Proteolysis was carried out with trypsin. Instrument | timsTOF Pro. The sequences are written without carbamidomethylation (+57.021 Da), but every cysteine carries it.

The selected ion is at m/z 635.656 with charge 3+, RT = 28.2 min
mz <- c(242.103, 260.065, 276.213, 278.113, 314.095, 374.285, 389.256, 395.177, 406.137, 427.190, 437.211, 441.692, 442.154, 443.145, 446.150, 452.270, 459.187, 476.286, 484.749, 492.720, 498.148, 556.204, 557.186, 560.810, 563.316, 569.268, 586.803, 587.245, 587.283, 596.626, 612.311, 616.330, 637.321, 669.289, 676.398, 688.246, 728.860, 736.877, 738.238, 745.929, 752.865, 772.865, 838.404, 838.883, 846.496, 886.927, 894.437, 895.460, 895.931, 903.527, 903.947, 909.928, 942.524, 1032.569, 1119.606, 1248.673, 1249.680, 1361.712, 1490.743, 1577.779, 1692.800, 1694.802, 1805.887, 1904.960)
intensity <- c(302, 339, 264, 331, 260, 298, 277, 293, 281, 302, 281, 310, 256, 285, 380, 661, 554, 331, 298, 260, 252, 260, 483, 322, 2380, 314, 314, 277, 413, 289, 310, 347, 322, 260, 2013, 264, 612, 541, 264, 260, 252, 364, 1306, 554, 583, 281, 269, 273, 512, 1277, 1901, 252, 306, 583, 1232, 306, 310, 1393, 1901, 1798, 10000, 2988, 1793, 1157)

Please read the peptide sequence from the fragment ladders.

Taking the precursor at m/z 635.656 with its charge of 3+, we get a neutral mass of 1903.946 Da.

The y ladder begins at 19.018 (water plus a proton) and is read from the C-terminus:
y? 389.256: +370.238 = residues not identified by this step
y? 476.286: +87.030 = S
y? 563.316: +87.030 = S
y? 676.398: +113.082 = L/I
y? 846.496: +170.098 = a mass that would fit A + V, or G + L/I
y? 903.527: +57.031 = G
y? 1032.569: +129.042 = E
y? 1119.606: +87.037 = S
y? 1361.712: +242.106 = a mass that would fit N + Q
y? 1490.743: +129.031 = E
y? 1577.779: +87.036 = S
y? 1692.800: +115.021 = D
y? 1805.887: +113.087 = L/I
Between the last y ion and the whole peptide (MH+): 99.07 = V

So far the sequence reads VLDSE[gap 242.106]SEG[gap 170.098]LSS[gap 370.238], with masses in place of the unread parts. L is written for L/I.

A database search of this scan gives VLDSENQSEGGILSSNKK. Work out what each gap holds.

242.106 Da is NQ, whose residues add up to 242.102.
170.098 Da is GI, whose residues add up to 170.106.
370.238 Da is NKK, whose residues add up to 370.233.
Calculated mass 1903.949 Da; observed 1903.946 Da.

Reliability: firm, 99%
Peak annotations:
389.26,y3
446.15,DSEN internal
452.27,y9^2
459.19,SENQ internal
476.29,y4
563.32,y5
676.40,y6
736.88,y14-H2O^2
838.40,y16-NH3^2
846.50,y8
894.44,y17-H2O^2
903.53,y9
1032.57,y10
1119.61,y11
1361.71,y13
1490.74,y14
1577.78,y15
1692.80,y16
1805.89,y17
1904.96,prec